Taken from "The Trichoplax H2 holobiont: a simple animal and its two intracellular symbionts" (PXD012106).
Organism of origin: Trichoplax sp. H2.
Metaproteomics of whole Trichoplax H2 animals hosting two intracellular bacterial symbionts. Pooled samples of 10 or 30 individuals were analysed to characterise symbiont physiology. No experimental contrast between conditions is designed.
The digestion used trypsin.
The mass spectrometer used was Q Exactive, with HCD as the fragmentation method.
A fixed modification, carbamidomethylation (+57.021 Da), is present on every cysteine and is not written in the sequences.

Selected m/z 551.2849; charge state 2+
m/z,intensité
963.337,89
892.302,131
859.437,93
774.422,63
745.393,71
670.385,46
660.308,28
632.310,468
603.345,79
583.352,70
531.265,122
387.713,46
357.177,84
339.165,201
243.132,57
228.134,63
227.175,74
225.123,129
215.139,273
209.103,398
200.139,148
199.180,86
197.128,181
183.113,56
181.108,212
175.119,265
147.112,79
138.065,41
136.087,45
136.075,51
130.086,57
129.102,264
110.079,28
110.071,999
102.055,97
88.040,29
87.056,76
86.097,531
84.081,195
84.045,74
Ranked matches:
- ELNITNNQR | 0.99
Formula: C44H76N16O17
Error: -2.0 ppm
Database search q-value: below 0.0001
From protein: Phosphoglycerate kinase (TRIADDRAFT_63295, B3RX85)
Location: 29-37
Observed mass: 1100.555 Da
Labelled peaks:
y1: 175.119
y4: 531.265
y5: 632.310
y6: 745.393
y7: 859.437
b2: 243.132
b3: 357.177
b2-H2O: 225.123
b3-H2O: 339.165
a1: 102.055
a2: 215.139
imm E-H2O: 84.045
imm L/I: 86.097
imm N: 87.056